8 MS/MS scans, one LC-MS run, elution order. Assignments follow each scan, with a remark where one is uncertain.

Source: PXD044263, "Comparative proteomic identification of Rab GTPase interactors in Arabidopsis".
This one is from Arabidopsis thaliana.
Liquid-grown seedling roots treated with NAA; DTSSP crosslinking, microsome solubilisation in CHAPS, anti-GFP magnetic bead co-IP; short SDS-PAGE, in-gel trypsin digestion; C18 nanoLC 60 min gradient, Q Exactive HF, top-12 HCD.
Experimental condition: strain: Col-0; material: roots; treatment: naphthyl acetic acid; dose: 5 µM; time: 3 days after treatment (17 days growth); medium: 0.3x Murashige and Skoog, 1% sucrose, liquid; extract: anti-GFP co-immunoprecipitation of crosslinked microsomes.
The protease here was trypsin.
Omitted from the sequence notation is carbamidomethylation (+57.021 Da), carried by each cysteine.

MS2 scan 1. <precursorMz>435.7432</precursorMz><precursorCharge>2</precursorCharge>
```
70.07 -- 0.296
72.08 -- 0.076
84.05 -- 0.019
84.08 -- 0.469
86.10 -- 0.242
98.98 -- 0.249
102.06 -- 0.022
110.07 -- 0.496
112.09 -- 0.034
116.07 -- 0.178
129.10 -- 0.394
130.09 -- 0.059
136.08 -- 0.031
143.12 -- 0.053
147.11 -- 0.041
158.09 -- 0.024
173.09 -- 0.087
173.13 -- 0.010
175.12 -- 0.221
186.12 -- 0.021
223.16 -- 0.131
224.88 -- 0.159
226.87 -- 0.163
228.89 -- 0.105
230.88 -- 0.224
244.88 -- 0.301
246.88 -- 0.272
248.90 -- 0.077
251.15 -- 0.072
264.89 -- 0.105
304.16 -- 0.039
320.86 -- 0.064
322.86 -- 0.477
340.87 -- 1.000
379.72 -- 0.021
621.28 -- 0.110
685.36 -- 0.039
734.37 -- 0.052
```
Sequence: not identified

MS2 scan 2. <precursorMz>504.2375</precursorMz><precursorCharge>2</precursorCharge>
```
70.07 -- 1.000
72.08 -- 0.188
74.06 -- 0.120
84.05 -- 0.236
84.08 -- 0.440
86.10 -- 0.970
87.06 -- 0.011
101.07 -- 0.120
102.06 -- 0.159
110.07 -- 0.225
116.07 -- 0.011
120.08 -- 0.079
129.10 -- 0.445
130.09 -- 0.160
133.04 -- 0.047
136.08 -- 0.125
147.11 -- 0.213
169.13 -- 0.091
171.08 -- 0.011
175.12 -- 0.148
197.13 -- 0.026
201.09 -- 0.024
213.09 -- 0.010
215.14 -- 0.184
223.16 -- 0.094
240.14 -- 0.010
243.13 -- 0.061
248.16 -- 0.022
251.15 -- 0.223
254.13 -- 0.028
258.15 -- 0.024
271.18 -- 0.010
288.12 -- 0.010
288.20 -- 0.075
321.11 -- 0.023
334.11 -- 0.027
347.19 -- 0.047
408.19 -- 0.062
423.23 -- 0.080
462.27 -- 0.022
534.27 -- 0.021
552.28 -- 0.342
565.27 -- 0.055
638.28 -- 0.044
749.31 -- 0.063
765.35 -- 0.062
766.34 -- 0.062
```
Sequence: IEAESMAEK
Reliability: 50%
Annotated peaks:
```
70.07 -- 1.000 = none
72.08 -- 0.188 = none
74.06 -- 0.120 = none
84.05 -- 0.236 = immonium E-H2O
84.08 -- 0.440 = immonium K-NH3
86.10 -- 0.970 = immonium L/I
87.06 -- 0.011 = none
101.07 -- 0.120 = none
102.06 -- 0.159 = immonium E
110.07 -- 0.225 = none
116.07 -- 0.011 = none
120.08 -- 0.079 = none
129.10 -- 0.445 = y1-H2O
130.09 -- 0.160 = y1-NH3
133.04 -- 0.047 = none
136.08 -- 0.125 = none
147.11 -- 0.213 = y1
169.13 -- 0.091 = none
171.08 -- 0.011 = none
175.12 -- 0.148 = none
197.13 -- 0.026 = none
201.09 -- 0.024 = none
213.09 -- 0.010 = none
215.14 -- 0.184 = a2
223.16 -- 0.094 = none
240.14 -- 0.010 = none
243.13 -- 0.061 = b2
248.16 -- 0.022 = none
251.15 -- 0.223 = none
254.13 -- 0.028 = none
258.15 -- 0.024 = y2-H2O
271.18 -- 0.010 = none
288.12 -- 0.010 = internal AES
288.20 -- 0.075 = none
321.11 -- 0.023 = none
334.11 -- 0.027 = none
347.19 -- 0.047 = y3
408.19 -- 0.062 = none
423.23 -- 0.080 = none
462.27 -- 0.022 = none
534.27 -- 0.021 = none
552.28 -- 0.342 = none
565.27 -- 0.055 = y5
638.28 -- 0.044 = none
749.31 -- 0.063 = none
765.35 -- 0.062 = y7
766.34 -- 0.062 = none
```

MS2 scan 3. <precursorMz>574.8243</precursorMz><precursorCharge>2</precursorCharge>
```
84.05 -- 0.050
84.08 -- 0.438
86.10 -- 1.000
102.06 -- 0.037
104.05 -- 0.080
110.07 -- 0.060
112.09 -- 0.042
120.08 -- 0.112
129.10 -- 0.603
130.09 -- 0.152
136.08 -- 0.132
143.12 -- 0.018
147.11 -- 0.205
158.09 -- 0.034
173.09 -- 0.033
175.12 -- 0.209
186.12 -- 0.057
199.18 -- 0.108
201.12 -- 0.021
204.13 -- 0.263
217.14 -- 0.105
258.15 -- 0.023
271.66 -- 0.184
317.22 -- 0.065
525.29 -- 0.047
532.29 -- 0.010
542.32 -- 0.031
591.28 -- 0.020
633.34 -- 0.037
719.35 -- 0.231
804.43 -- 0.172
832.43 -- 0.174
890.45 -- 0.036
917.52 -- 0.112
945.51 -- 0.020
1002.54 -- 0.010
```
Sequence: REAYAAGLLGK
Reliability: 90%
Annotated peaks:
```
84.05 -- 0.050 = immonium E-H2O
84.08 -- 0.438 = immonium K-NH3
86.10 -- 1.000 = immonium L/I
102.06 -- 0.037 = immonium E
104.05 -- 0.080 = none
110.07 -- 0.060 = none
112.09 -- 0.042 = immonium R-NH3
120.08 -- 0.112 = none
129.10 -- 0.603 = y1-H2O
130.09 -- 0.152 = y1-NH3
136.08 -- 0.132 = immonium Y
143.12 -- 0.018 = none
147.11 -- 0.205 = y1
158.09 -- 0.034 = none
173.09 -- 0.033 = none
175.12 -- 0.209 = none
186.12 -- 0.057 = y2-H2O
199.18 -- 0.108 = none
201.12 -- 0.021 = none
204.13 -- 0.263 = y2
217.14 -- 0.105 = none
258.15 -- 0.023 = none
271.66 -- 0.184 = none
317.22 -- 0.065 = y3
525.29 -- 0.047 = none
532.29 -- 0.010 = none
542.32 -- 0.031 = none
591.28 -- 0.020 = b5
633.34 -- 0.037 = none
719.35 -- 0.231 = b7
804.43 -- 0.172 = a8
832.43 -- 0.174 = b8
890.45 -- 0.036 = none
917.52 -- 0.112 = a9
945.51 -- 0.020 = b9
1002.54 -- 0.010 = b10
```

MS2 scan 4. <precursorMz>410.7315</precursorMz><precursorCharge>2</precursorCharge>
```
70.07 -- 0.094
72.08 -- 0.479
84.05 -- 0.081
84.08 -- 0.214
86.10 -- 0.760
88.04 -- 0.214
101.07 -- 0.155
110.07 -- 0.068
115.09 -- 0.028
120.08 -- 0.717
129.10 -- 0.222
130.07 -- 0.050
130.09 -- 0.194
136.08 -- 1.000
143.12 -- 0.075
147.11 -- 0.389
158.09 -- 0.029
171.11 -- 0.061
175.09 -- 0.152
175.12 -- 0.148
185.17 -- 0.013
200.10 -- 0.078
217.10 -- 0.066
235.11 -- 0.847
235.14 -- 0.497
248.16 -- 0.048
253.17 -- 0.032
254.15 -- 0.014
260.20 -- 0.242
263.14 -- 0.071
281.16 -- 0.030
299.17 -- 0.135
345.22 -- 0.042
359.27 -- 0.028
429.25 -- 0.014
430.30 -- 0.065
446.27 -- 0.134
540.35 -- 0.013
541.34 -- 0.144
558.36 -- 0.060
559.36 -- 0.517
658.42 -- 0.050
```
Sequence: none found

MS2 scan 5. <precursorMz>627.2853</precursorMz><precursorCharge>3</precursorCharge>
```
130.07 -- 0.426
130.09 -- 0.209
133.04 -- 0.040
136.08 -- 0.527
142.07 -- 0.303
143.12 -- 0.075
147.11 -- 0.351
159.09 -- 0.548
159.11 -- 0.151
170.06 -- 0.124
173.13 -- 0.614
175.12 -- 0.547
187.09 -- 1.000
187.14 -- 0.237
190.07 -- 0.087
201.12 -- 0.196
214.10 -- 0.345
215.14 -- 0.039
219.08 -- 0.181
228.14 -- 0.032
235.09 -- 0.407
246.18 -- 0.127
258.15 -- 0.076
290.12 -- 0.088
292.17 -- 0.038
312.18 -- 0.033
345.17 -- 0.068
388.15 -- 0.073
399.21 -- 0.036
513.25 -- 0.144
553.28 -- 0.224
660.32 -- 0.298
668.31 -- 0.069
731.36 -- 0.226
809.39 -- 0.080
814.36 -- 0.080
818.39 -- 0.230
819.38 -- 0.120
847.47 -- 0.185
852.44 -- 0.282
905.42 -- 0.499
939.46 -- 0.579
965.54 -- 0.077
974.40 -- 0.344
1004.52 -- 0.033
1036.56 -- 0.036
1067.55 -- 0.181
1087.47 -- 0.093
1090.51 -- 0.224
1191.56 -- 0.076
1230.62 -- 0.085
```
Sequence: MMGDSGAYKGTIDCFVK
Reliability: 98%
Annotated peaks:
```
130.07 -- 0.426 = none
130.09 -- 0.209 = y1-NH3
133.04 -- 0.040 = immonium C(cam)
136.08 -- 0.527 = immonium Y
142.07 -- 0.303 = none
143.12 -- 0.075 = none
147.11 -- 0.351 = y1
159.09 -- 0.548 = none
159.11 -- 0.151 = none
170.06 -- 0.124 = none
173.13 -- 0.614 = none
175.12 -- 0.547 = none
187.09 -- 1.000 = none
187.14 -- 0.237 = none
190.07 -- 0.087 = none
201.12 -- 0.196 = none
214.10 -- 0.345 = none
215.14 -- 0.039 = none
219.08 -- 0.181 = none
228.14 -- 0.032 = none
235.09 -- 0.407 = a2
246.18 -- 0.127 = y2
258.15 -- 0.076 = none
290.12 -- 0.088 = none
292.17 -- 0.038 = none
312.18 -- 0.033 = none
345.17 -- 0.068 = none
388.15 -- 0.073 = none
399.21 -- 0.036 = none
513.25 -- 0.144 = none
553.28 -- 0.224 = y4
660.32 -- 0.298 = none
668.31 -- 0.069 = y5
731.36 -- 0.226 = none
809.39 -- 0.080 = y15^2+
814.36 -- 0.080 = none
818.39 -- 0.230 = none
819.38 -- 0.120 = none
847.47 -- 0.185 = none
852.44 -- 0.282 = none
905.42 -- 0.499 = none
939.46 -- 0.579 = y8
965.54 -- 0.077 = none
974.40 -- 0.344 = none
1004.52 -- 0.033 = none
1036.56 -- 0.036 = none
1067.55 -- 0.181 = y9
1087.47 -- 0.093 = none
1090.51 -- 0.224 = none
1191.56 -- 0.076 = none
1230.62 -- 0.085 = y10
```

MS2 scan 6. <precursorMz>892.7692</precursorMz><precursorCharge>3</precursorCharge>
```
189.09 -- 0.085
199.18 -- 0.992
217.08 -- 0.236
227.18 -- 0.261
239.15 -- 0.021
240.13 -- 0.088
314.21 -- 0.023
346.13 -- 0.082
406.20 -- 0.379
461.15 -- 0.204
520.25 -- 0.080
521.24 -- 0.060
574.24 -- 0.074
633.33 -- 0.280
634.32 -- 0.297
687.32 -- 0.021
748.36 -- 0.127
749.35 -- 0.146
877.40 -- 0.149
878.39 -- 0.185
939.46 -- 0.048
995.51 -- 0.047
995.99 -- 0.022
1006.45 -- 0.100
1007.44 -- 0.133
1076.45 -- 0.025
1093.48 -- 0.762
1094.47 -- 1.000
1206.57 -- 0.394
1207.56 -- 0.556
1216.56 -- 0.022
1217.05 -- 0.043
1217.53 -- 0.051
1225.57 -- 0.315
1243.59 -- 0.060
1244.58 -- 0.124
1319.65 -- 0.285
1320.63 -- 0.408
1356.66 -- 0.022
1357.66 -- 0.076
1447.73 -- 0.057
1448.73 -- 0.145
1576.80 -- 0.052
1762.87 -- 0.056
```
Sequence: no confident match

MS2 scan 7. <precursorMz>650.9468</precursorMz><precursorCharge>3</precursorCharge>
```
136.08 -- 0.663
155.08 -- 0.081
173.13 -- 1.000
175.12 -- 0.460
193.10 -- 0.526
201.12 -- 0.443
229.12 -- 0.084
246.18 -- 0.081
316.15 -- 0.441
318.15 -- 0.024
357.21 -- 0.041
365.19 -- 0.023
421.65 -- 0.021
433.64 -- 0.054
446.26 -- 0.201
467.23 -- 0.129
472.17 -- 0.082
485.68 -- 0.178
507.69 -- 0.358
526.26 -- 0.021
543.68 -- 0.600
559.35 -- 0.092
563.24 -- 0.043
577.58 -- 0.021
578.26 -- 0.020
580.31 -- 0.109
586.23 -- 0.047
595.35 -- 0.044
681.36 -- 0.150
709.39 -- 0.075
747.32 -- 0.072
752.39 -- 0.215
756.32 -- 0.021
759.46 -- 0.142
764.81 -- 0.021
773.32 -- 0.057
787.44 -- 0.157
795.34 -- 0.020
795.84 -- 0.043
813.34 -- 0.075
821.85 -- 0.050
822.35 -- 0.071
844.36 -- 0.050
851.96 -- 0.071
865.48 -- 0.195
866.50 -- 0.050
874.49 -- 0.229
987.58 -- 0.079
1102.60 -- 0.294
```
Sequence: not identified
A peptide near this m/z would explain some peaks: SLDLDSIIAEVK/2 at m/z 651.86, with b2 201.12, y2 246.18, b3 316.15, y4 446.26, y5 559.35, y7 759.46, y8 874.49, y9 987.58, y10 1102.60

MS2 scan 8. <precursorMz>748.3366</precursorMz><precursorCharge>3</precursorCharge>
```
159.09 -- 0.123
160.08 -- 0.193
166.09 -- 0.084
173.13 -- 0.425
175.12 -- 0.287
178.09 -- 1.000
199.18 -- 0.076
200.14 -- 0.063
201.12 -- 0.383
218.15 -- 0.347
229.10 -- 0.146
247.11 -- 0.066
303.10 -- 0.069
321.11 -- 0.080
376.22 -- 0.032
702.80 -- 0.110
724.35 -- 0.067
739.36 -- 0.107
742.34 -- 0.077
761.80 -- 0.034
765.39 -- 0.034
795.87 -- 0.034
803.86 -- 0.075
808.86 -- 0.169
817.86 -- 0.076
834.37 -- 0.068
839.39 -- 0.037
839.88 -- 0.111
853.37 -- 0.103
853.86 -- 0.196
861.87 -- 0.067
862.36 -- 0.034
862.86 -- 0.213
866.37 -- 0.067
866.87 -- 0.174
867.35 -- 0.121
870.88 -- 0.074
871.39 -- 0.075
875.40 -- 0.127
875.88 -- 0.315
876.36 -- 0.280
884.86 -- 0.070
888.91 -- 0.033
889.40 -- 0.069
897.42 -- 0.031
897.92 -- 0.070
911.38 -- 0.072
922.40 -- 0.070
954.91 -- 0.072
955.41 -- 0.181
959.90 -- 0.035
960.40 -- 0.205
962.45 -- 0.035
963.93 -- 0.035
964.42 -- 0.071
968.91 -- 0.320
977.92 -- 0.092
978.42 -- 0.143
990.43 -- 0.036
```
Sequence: YCGISNPACVVRCNVASCR
Reliability: 30%
Annotated peaks:
```
159.09 -- 0.123 = none
160.08 -- 0.193 = none
166.09 -- 0.084 = none
173.13 -- 0.425 = none
175.12 -- 0.287 = y1
178.09 -- 1.000 = none
199.18 -- 0.076 = none
200.14 -- 0.063 = none
201.12 -- 0.383 = none
218.15 -- 0.347 = none
229.10 -- 0.146 = none
247.11 -- 0.066 = y4^2+
303.10 -- 0.069 = none
321.11 -- 0.080 = none
376.22 -- 0.032 = none
702.80 -- 0.110 = none
724.35 -- 0.067 = none
739.36 -- 0.107 = none
742.34 -- 0.077 = precursor-H2O^3+
761.80 -- 0.034 = none
765.39 -- 0.034 = none
795.87 -- 0.034 = none
803.86 -- 0.075 = none
808.86 -- 0.169 = none
817.86 -- 0.076 = b14-NH3^2+
834.37 -- 0.068 = none
839.39 -- 0.037 = none
839.88 -- 0.111 = none
853.37 -- 0.103 = none
853.86 -- 0.196 = none
861.87 -- 0.067 = none
862.36 -- 0.034 = none
862.86 -- 0.213 = none
866.37 -- 0.067 = y7
866.87 -- 0.174 = b15-H2O^2+
867.35 -- 0.121 = none
870.88 -- 0.074 = none
871.39 -- 0.075 = none
875.40 -- 0.127 = y15^2+
875.88 -- 0.315 = b15^2+
876.36 -- 0.280 = none
884.86 -- 0.070 = none
888.91 -- 0.033 = none
889.40 -- 0.069 = none
897.42 -- 0.031 = none
897.92 -- 0.070 = none
911.38 -- 0.072 = none
922.40 -- 0.070 = none
954.91 -- 0.072 = b17^2+
955.41 -- 0.181 = none
959.90 -- 0.035 = none
960.40 -- 0.205 = none
962.45 -- 0.035 = none
963.93 -- 0.035 = none
964.42 -- 0.071 = none
968.91 -- 0.320 = none
977.92 -- 0.092 = none
978.42 -- 0.143 = none
990.43 -- 0.036 = none
```